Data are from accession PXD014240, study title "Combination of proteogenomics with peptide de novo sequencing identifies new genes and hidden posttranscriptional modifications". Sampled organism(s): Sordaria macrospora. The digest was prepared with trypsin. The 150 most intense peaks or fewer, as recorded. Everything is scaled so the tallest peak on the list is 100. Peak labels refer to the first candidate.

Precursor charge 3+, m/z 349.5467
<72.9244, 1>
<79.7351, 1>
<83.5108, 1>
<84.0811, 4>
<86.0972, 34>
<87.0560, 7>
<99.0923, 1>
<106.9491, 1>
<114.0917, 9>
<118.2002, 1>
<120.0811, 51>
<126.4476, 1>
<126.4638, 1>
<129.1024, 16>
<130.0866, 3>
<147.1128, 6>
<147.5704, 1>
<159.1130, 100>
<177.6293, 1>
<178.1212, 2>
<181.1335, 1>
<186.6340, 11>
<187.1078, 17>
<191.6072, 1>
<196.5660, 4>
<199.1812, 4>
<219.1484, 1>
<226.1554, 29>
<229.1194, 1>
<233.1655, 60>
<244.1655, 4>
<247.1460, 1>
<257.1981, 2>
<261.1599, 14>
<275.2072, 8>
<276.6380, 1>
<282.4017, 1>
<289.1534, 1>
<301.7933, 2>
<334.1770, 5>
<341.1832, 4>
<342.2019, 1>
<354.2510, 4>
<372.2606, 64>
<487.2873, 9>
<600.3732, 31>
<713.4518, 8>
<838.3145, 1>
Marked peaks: y1 (147.1128), y2 (275.2072), y3 (372.2606), y3++ (186.6340), y4 (487.2873), y5 (600.3732), y6 (713.4518), b2 (187.1078), b3 (334.1770), y1-H2O (129.1024), y1-NH3 (130.0866), y2-H2O (257.1981), y3-H2O (354.2510), y3-NH3++ (178.1212), a2 (159.1130), int(VF-CO) (219.1484), int(PK) (226.1554), int(ID) (229.1194), int(FI-CO) (233.1655), int(VF) (247.1460), int(FI) (261.1599), int(DPK) (341.1832), int(IID) (342.2019), immonium K-NH3 (84.0811), immonium L/I (86.0972), immonium F (120.0811)
Proposed peptide: SVFIIDPKK
Estimated confidence: very strong, 99%
Also possible: none in contention
Molecular formula: C50H83N11O13
Mass error: +1.0 ppm
Matched intensity: 92%
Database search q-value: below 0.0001
Protein: Thioredoxin domain-containing protein (SMACR_07435, A0A8S8ZLW2)
Residues: 137-145
Observed mass: 1045.618 Da
Residues whose order the peaks leave open: S1-V2